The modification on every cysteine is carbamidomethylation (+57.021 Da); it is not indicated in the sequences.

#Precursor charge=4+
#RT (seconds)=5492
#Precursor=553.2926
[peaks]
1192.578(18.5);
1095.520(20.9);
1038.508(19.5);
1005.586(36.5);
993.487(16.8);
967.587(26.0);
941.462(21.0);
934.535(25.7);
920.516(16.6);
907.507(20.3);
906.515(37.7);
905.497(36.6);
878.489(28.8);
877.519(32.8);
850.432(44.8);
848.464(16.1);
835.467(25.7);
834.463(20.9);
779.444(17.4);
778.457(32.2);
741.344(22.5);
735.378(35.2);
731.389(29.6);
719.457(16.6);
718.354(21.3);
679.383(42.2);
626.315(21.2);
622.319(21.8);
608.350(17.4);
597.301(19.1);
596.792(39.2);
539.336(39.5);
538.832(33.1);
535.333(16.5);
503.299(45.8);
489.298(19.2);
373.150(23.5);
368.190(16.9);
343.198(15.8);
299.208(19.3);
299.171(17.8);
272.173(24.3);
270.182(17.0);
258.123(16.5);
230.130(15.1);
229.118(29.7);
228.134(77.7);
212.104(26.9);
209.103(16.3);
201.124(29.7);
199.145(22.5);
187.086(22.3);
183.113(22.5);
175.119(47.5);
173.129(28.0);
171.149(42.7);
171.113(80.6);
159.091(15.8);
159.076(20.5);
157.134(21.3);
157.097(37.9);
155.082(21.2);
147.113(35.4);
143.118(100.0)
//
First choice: AVVVHQAEALPGPSLDQWHR, almost certain, 99%
Monoisotopic mass: 2209.1392 Da | Matched intensity: 26% | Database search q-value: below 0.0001 | From protein: ADP-ribosylation factor-like protein 6-interacting protein 4 (Arl6ip4, Q4V8I5) | Position in protein: 122-141 | Protein's organism: Rattus norvegicus | Neutral mass: 2209.141 Da
Peak labels: a2 = 143.12; b2 = 171.11; y1 = 175.12; y10^2+ = 596.79; b9 = 905.50; y5 = 741.34; y4 = 626.32; y7 = 941.46; b8 = 834.46; y9 = 1095.52; y8 = 1038.51; y10 = 1192.58; b3 = 270.18; imm W = 159.09

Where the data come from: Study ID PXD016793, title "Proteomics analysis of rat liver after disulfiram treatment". The biological source of the sample is Rattus norvegicus. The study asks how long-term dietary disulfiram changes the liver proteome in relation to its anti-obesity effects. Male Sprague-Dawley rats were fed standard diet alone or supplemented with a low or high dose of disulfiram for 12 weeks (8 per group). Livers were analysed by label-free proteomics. The sample: strain: Sprague-Dawley; material: liver; treatment: none (standard diet alone); dose: 0 mg/kg body weight; medium: standard diet; time: 12 weeks. The protease here was trypsin. The spectra come from Q Exactive, and fragmentation was by HCD.